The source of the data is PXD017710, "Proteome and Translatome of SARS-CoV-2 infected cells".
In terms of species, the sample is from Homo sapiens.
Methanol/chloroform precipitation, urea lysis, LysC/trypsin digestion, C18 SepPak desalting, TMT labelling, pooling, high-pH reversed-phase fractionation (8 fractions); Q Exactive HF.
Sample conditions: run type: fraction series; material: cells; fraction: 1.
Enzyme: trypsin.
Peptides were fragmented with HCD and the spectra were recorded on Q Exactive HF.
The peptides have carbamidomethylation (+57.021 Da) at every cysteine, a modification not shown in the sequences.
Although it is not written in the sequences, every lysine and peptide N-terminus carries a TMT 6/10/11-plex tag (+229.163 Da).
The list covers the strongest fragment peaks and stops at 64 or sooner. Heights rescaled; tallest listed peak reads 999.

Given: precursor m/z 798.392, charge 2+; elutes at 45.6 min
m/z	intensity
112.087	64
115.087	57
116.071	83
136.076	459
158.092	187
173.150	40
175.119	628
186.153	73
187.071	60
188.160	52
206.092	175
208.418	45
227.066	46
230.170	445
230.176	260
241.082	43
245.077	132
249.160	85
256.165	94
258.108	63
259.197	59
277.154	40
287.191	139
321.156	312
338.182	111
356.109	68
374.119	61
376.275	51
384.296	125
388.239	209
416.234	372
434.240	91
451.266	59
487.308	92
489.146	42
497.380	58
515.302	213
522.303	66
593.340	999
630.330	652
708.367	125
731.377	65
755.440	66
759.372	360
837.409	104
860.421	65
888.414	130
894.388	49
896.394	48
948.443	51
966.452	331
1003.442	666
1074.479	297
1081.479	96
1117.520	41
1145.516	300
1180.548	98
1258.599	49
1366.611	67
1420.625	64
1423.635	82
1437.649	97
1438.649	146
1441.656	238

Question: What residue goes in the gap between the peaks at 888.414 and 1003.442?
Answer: Delta = 115.028; match: aspartate (D) (residue mass 115.027).

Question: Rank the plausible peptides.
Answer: GEVDEEDAALYR [99%]

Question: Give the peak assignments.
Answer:
112.087: Imm-R-NH3
136.076: Imm-Y
158.092: y1-NH3
175.119: y1
187.071: int DA
227.066: int DE-H2O
230.170: cleaved tag
245.077: int DE
249.160: int LY-CO
256.165: int AAL
258.108: int DAA
259.197: a1
277.154: int LY
287.191: b1
321.156: y2-NH3
338.182: y2
356.109: int DEE-H2O
374.119: int DEE
388.239: a2
416.234: b2
434.240: y3-NH3
451.266: y3
487.308: a3
489.146: int DEED
515.302: b3
522.303: y4
593.340: y5
630.330: b4
708.367: y6
731.377: a5
759.372: b5
837.409: y7
860.421: a6
888.414: b6
948.443: y8-H2O
966.452: y8
1003.442: b7
1074.479: b8
1081.479: y9
1117.520: a9
1145.516: b9
1180.548: y10
1258.599: b10

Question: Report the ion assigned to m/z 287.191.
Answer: You are looking at b1 at m/z 287.191, which corresponds to the first residue (G), charge 1+.

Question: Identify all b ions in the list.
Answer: b1, b2, b3, b4, b5, b6, b7, b8, b9 and b10.

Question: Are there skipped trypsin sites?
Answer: It has none.